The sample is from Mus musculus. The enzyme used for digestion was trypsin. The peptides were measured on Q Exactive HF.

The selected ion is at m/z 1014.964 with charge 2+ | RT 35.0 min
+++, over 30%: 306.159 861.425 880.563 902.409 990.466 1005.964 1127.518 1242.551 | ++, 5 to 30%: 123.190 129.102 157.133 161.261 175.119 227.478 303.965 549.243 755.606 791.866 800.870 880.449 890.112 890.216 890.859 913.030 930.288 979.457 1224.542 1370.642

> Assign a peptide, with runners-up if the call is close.
ALEDETKN(+0.98)HEAQIQDMR - confident

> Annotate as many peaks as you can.
157.133 [a2]; 175.119 [y1]; 306.159 [y2]; 549.243 [y4]; 791.866 [y13-H2O++]; 800.870 [y13++]; 861.425 [y7]; 902.409 [b8]; 979.457 [y16++]; 990.466 [y8]; 1005.964 [precursor-H2O++]; 1127.518 [y9]; 1224.542 [y10-H2O]; 1242.551 [y10]; 1370.642 [y11]